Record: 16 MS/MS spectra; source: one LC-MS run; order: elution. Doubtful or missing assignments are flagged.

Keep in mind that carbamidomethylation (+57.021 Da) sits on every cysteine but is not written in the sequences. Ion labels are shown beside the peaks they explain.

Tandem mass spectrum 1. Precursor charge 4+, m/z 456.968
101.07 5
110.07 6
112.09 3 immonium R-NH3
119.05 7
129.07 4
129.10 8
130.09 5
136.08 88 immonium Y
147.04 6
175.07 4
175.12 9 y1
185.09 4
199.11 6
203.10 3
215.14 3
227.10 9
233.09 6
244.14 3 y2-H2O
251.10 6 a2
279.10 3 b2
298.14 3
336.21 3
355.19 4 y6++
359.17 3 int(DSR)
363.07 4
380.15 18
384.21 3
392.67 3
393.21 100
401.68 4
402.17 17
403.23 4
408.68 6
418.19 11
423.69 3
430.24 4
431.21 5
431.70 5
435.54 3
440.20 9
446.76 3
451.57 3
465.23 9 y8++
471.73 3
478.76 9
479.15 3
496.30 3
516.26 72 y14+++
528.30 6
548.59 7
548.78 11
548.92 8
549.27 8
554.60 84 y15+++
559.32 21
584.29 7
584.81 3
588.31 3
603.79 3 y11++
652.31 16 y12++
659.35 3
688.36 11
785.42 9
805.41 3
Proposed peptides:
1) YDSRPGGYGYGYGR[Methyl]SR - outside chance, 35%
2) another sequence or form - favoured, 65%

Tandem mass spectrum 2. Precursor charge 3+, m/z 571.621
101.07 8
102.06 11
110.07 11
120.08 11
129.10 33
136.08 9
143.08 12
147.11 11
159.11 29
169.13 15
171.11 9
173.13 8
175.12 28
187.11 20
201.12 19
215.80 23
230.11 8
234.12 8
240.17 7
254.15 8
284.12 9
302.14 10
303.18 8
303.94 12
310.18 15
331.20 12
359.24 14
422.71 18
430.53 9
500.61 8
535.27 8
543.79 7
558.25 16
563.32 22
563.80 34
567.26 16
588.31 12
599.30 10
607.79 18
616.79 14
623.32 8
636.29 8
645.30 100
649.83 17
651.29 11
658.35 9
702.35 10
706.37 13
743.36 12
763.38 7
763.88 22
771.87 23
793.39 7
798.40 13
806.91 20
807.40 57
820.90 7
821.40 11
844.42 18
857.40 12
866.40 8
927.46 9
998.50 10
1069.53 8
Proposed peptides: not identified

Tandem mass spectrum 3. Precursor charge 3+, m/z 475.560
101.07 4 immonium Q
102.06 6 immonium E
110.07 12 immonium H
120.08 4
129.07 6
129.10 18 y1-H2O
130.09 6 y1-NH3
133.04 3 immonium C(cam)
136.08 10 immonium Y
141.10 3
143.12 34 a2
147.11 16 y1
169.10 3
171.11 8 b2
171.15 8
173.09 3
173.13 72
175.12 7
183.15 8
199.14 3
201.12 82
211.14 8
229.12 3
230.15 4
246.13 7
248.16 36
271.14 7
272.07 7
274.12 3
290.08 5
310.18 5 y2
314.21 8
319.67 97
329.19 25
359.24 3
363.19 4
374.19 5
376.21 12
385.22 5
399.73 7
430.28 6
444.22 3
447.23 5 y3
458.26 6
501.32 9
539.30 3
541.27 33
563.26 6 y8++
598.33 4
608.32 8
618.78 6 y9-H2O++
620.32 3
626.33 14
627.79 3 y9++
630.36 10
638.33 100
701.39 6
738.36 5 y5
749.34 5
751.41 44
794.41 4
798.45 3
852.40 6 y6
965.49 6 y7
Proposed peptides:
1) AVECLNYQHYK - probable, 90%

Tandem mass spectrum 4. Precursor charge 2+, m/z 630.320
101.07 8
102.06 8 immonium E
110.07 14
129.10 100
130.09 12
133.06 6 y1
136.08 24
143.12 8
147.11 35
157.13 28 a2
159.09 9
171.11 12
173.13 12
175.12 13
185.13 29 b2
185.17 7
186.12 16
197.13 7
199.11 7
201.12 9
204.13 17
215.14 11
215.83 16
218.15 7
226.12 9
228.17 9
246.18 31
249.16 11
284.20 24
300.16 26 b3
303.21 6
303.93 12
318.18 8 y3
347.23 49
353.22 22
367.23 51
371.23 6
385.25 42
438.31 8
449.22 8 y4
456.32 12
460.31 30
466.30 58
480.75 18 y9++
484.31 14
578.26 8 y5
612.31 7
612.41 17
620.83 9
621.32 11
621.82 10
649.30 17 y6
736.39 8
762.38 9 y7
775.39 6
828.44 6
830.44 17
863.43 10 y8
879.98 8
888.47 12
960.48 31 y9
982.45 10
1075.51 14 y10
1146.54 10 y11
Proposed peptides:
1) IADPTLAEMGKN - secure, 99%

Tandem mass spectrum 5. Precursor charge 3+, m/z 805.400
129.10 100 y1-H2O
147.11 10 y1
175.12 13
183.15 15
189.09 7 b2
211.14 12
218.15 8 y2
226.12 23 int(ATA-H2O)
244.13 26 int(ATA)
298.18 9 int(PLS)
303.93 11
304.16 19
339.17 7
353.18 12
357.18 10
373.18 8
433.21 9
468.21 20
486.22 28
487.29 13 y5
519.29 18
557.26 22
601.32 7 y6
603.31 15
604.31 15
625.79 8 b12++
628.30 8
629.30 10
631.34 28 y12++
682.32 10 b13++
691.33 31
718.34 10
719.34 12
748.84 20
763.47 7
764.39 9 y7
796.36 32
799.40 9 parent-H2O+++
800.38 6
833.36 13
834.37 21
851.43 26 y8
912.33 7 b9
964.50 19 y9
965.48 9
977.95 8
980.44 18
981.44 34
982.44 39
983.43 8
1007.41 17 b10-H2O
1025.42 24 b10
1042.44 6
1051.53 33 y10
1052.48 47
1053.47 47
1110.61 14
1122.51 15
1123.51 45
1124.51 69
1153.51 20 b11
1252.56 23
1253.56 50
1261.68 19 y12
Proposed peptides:
1) TSEAN[Ammonia-loss]HDSSLKPLSISYNPATAK - favoured, 65%
2) another sequence or form - outside chance, 35%

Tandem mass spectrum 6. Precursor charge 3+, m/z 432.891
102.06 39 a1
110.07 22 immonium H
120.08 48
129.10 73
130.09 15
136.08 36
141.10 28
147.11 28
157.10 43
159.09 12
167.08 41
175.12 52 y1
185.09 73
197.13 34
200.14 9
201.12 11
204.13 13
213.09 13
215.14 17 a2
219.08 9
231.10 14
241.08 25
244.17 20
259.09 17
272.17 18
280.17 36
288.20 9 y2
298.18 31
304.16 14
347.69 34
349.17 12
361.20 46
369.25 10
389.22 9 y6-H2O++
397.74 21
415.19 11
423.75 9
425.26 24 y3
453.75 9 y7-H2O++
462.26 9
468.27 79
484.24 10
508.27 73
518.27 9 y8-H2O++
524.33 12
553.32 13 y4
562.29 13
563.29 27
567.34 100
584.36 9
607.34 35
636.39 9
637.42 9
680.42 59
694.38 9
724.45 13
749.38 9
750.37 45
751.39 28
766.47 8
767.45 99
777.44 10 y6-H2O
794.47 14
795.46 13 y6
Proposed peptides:
1) ELEEELQHLR picked at isotope +1 - favoured, 75%
2) another sequence or form - outside chance, 25%

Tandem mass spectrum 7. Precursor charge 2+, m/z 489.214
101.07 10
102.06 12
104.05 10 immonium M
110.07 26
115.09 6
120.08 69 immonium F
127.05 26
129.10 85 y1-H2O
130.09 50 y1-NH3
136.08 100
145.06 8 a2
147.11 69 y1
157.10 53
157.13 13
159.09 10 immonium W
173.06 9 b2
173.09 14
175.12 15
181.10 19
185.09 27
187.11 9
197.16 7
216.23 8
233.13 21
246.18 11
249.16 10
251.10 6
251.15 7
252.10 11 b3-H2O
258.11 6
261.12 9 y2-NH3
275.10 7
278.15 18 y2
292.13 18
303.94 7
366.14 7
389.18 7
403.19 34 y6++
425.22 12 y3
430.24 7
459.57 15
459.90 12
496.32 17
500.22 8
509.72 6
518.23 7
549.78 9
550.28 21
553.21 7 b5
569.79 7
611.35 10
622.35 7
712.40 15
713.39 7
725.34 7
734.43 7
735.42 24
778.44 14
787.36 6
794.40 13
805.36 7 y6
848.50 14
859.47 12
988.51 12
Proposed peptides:
1) GDPN[Ammonia-loss]WFMK - uncertain, 45%
2) another sequence or form - uncertain, 55%

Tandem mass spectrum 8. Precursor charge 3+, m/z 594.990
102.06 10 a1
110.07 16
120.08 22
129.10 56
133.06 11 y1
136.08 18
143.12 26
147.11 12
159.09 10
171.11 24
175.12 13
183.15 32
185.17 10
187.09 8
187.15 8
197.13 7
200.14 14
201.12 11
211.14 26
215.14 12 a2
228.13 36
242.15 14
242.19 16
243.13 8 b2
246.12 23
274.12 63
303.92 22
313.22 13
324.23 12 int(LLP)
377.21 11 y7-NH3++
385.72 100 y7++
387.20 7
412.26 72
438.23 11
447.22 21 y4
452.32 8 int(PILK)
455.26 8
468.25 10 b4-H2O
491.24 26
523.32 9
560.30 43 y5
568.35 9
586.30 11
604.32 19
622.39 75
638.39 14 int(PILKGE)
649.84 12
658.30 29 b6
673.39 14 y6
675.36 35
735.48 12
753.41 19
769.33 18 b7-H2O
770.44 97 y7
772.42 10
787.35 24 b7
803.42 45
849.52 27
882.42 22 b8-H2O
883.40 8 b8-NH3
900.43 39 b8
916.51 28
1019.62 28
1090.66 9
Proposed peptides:
1) ELKDN[Deamidated]GELLPILKGEN - probable, 95%

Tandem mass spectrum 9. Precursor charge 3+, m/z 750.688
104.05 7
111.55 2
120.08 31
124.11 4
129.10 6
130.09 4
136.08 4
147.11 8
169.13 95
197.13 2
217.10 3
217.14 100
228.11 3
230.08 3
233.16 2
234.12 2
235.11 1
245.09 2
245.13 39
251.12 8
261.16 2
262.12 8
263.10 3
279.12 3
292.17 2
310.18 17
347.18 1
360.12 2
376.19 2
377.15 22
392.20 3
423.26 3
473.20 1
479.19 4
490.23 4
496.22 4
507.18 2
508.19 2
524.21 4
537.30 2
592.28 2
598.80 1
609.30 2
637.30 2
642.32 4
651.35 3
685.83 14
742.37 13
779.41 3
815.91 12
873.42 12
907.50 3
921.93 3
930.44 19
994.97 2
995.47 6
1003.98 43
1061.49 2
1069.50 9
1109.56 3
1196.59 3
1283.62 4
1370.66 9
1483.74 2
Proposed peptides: unknown

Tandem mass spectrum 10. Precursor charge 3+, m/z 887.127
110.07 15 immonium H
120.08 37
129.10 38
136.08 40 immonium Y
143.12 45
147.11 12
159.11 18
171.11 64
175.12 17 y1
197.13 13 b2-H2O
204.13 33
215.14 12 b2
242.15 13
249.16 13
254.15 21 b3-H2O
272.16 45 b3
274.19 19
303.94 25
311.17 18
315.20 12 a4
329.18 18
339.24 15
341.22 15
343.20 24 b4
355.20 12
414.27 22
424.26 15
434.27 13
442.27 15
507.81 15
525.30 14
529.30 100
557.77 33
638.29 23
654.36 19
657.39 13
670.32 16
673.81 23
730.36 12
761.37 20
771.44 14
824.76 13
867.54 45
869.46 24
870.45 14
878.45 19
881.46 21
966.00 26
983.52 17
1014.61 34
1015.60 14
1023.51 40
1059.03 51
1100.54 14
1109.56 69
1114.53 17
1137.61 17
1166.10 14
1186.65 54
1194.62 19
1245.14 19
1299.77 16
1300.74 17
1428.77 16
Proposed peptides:
1) TLGALYRPEGKLEAAHTLEDCASR picked at isotope +1 - favoured, 65%
2) GLLSQGSPLSWEETQRHADHVRR - outside chance, 5%
3) another sequence or form - outside chance, 30%

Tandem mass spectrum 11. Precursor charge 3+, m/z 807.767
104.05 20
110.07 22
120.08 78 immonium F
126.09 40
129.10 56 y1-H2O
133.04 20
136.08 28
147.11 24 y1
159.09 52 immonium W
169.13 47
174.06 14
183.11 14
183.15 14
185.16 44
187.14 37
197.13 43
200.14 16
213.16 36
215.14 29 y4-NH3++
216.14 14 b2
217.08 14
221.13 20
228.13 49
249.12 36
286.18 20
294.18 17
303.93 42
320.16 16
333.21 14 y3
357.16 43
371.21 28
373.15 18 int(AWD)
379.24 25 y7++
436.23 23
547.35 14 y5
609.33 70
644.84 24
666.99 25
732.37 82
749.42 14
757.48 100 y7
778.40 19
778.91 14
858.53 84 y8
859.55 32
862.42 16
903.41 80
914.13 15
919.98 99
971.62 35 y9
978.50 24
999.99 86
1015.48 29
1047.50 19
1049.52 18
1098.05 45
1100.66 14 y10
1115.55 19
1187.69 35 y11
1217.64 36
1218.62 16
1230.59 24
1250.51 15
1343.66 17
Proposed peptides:
1) SKEAWDAGK[Carbamyl]FASEITPITISVK - outside chance, 35%
2) another sequence or form - favoured, 65%

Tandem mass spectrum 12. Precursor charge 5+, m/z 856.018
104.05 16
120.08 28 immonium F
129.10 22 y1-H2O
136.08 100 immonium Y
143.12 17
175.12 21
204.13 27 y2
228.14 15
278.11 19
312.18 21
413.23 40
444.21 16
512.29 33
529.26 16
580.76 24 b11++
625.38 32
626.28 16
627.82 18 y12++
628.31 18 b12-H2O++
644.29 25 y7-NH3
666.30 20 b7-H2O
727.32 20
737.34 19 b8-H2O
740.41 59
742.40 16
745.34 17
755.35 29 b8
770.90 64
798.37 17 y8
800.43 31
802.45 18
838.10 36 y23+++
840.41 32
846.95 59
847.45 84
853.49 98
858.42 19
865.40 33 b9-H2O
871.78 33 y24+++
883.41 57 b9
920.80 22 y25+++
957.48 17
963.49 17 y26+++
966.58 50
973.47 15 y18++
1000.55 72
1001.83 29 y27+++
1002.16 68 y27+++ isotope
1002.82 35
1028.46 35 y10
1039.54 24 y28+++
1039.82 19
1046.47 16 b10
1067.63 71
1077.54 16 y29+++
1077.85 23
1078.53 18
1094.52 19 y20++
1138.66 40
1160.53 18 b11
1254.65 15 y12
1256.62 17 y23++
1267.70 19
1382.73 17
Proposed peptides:
1) EGAAHAFAQYNLDQFTPVKIEGYEDQVLITEHGDLGN[Deamidated]GK - favoured, 80%
2) another sequence or form - outside chance, 20%

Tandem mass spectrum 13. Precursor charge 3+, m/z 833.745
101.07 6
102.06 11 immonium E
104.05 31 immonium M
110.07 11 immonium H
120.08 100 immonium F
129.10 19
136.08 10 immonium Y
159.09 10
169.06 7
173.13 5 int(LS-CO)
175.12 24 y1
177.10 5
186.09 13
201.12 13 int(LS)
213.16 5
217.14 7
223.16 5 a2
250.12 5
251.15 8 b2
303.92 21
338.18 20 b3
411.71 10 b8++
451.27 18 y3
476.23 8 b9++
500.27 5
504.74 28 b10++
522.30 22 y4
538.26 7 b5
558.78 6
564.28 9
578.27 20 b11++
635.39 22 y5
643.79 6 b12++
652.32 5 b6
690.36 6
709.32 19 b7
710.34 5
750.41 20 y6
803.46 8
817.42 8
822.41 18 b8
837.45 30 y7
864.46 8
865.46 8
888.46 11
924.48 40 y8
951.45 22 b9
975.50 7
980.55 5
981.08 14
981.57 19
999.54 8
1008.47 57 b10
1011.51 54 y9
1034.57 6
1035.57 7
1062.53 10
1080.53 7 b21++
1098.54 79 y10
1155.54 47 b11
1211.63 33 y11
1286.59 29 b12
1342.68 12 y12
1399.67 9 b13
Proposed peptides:
1) HLSAENGLEGFMLSSSSDLALYR picked at isotope +2 - secure, 99%

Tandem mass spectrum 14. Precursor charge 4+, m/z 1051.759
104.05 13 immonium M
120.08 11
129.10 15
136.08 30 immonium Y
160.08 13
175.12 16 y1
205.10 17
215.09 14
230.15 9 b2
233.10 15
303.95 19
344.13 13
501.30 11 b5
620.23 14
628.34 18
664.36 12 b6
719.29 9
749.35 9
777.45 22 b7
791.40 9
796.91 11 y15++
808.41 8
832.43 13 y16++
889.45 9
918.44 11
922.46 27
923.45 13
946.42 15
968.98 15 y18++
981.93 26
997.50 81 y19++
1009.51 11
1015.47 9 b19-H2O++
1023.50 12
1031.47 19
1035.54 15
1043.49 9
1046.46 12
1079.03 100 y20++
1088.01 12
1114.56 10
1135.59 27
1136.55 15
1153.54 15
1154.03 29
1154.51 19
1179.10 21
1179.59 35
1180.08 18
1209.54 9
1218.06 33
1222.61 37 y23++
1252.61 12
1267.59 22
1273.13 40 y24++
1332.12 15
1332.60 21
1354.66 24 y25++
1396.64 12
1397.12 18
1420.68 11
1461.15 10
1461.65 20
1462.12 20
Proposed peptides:
1) TKASLYLSTNN[Deamidated]GNMYTSSLYGCLASLLSHHSAQELAGSR - uncertain, 60%
2) TKASLYLSTN[Deamidated]NGNMYTSSLYGCLASLLSHHSAQELAGSR - outside chance, 10%
3) TKASLYLSTNNGN[Deamidated]MYTSSLYGCLASLLSHHSAQELAGSR - outside chance, 10%
4) TKASLYLSTNNGNMYTSSLYGCLASLLSHHSAQELAGSR picked at isotope +1 - outside chance, 5%

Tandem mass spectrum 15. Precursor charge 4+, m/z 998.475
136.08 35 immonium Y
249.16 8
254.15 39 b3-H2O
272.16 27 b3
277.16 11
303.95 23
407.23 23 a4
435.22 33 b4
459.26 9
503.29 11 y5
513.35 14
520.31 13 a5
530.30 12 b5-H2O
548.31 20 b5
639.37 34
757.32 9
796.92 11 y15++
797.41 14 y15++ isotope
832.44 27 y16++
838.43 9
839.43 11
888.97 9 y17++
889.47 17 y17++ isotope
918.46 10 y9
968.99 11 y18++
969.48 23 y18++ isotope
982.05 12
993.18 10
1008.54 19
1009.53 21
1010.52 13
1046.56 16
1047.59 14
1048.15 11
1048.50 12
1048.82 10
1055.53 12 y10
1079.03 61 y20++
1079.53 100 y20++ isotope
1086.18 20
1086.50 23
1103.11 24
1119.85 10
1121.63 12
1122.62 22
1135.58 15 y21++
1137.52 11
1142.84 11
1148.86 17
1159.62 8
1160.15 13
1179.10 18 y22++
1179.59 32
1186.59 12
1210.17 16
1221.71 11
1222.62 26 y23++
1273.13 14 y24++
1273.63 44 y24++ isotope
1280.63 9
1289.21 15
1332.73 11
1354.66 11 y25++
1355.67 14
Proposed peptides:
1) ASLYLSTNNGNM[Oxidation]YTSSLYGCLASLLSHHSAQELAGSR picked at isotope +1 - uncertain, 40%
2) ASLYLSTNN[Deamidated]GNM[Oxidation]YTSSLYGCLASLLSHHSAQELAGSR - outside chance, 30%
3) ASLYLSTN[Deamidated]NGNM[Oxidation]YTSSLYGCLASLLSHHSAQELAGSR - outside chance, 5%
4) ASLYLSTNNGN[Deamidated]M[Oxidation]YTSSLYGCLASLLSHHSAQELAGSR - outside chance, 5%
5) another sequence or form - outside chance, 20%

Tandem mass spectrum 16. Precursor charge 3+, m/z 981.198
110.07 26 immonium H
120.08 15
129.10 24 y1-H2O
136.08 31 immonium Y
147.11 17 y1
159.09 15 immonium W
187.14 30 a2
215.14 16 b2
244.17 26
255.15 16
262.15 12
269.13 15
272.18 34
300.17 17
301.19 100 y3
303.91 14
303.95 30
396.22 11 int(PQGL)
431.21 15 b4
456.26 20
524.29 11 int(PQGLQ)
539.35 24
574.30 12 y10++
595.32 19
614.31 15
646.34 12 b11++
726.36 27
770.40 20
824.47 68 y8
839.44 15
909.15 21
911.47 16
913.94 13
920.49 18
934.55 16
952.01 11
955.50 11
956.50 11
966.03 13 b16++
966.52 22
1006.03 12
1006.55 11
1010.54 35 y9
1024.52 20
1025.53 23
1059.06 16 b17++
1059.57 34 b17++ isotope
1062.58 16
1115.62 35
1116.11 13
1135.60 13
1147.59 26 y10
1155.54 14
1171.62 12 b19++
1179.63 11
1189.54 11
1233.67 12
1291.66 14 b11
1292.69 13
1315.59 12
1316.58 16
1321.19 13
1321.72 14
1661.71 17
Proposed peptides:
1) TLTDLKLDYLDLYLIHWPQGLQPGK picked at isotope +1 - uncertain, 45%
2) another sequence or form - uncertain, 55%

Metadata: The sample under study is from Mus musculus. MTBE/MeOH/NH4Cl extraction; protein pellet lysed in urea, reduced, alkylated, trypsin digested, C18 desalted; nanoLC Q Exactive HF-X, DDA, positive mode. The sample: genotype: wild type; health: healthy. The proteins had been digested by trypsin. Instrument used: Q Exactive HF-X. Fragmentation used: HCD.